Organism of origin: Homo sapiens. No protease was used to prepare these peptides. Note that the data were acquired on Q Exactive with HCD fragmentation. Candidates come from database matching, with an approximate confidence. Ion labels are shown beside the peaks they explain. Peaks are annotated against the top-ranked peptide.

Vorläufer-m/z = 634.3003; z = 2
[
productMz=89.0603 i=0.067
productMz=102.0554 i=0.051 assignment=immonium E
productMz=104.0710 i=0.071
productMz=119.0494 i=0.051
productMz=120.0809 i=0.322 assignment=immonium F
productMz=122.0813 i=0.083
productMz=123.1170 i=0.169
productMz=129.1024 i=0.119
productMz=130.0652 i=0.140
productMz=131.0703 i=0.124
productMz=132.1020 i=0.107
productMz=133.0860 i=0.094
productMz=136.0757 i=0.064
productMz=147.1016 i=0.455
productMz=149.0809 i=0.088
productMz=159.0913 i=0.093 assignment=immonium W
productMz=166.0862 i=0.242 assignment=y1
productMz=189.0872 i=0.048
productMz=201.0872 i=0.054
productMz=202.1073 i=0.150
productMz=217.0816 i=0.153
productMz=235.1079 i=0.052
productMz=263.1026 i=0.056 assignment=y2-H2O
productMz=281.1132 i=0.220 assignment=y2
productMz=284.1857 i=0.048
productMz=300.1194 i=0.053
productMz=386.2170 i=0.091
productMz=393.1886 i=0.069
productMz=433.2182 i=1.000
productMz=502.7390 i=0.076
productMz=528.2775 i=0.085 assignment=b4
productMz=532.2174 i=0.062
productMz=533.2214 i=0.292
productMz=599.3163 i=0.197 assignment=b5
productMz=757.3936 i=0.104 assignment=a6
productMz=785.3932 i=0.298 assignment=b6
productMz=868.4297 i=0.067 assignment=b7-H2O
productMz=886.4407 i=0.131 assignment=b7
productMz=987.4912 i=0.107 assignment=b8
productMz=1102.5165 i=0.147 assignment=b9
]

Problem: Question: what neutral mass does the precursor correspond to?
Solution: Multiplying (m/z − 1.00728) by 2 gives a neutral mass of 1266.586 Da.

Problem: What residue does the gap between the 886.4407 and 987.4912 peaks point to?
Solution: Observed difference: 101.0505. Matching residue: threonine (T). Residue mass: 101.0477.

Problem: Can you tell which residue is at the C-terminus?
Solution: Phenylalanine, i.e. F.

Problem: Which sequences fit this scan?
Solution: RELEAWTTDF
Certainty: 99%
Close rivals: none

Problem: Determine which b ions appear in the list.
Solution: b4, b5, b6, b7, b8 and b9.

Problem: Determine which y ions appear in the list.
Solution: y1 and y2.

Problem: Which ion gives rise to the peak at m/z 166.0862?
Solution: At m/z 166.0862 the ion is y1, which denotes the last residue (F), charge 1+.